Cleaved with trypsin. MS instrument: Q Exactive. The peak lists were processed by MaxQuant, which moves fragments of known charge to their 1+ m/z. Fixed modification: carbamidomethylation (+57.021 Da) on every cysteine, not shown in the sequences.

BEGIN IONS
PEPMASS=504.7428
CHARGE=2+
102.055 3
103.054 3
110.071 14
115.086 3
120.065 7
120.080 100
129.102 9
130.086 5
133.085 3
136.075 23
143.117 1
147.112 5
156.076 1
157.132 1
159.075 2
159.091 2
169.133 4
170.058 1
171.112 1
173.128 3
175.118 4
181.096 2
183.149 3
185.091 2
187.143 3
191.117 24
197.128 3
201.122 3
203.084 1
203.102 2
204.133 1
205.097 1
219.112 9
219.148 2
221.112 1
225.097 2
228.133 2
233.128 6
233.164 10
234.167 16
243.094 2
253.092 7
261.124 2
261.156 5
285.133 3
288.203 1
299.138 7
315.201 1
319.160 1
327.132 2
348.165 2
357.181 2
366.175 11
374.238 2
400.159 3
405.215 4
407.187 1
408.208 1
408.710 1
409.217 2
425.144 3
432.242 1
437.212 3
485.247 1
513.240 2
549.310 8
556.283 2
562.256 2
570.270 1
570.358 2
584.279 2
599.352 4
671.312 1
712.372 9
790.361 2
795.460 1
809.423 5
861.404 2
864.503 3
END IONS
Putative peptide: FAIDHFGTT (likely, 80%)
Fragment ions:
102.06  y1-H2O
110.07  Imm-H
120.07  y1
120.08  Imm-F
159.08  internal GT
191.12  a2
203.10  y2-H2O
205.10  internal FG
219.11  b2
221.11  y2
225.10  internal DH-CO
253.09  internal DH
285.13  internal HF
366.18  b6^2
400.16  internal DHF
407.19  y4-H2O
437.21  internal AIDH
513.24  internal IDHF
556.28  a5
562.26  y5
584.28  b5
790.36  y7
861.40  y8